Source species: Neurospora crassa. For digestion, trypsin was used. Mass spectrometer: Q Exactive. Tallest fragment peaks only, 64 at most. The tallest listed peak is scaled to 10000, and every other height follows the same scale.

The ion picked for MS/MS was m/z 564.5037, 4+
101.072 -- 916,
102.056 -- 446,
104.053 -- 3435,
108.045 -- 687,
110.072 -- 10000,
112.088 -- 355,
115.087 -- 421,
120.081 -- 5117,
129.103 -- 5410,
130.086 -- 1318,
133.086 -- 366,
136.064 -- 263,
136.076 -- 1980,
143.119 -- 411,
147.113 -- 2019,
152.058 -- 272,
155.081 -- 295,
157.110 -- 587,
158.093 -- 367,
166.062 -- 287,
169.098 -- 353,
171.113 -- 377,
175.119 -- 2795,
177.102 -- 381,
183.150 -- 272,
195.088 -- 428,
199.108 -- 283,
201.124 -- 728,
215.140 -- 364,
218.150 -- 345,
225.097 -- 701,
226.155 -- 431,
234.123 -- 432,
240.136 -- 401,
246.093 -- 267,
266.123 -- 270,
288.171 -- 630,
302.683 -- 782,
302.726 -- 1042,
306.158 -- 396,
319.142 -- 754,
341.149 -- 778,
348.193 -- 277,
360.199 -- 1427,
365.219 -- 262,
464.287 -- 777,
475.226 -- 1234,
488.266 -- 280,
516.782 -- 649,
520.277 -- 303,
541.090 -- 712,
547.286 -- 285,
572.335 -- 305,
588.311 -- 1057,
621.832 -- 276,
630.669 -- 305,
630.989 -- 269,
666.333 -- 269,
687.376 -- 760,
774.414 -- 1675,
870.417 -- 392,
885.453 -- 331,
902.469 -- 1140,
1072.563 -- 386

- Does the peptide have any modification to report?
  No, nothing to report.

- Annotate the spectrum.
  y1 +R 175.119 | y3 +NA 360.199 | y4 +D 475.226 | y5 +I 588.311 | y6 +V 687.376 | y7 +S 774.414 | y8 +Q 902.469 | b2 +MN 246.093 | y1-H2O 157.110 | y1-NH3 158.093 | y8-NH3 885.453 | int(HG) 195.088 | int(SH) 225.097 | int(HQ) 266.123 | Imm-Q 101.072 | Imm-E 102.056 | Imm-M 104.053 | Imm-H 110.072 | Imm-R-NH3 112.088 | Imm-F 120.081 | Imm-Y 136.076

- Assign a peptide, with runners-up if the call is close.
  MNFSHGSYEYHQSVIDNAR
Confidence in the match: 99%

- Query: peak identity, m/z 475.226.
  The peak at m/z 475.226 is the ion y4, which here means the last 4 residues (DNAR), charge 1+.

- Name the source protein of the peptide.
  Pyruvate kinase (ace-8, Q7RVA8), residues 63 to 81.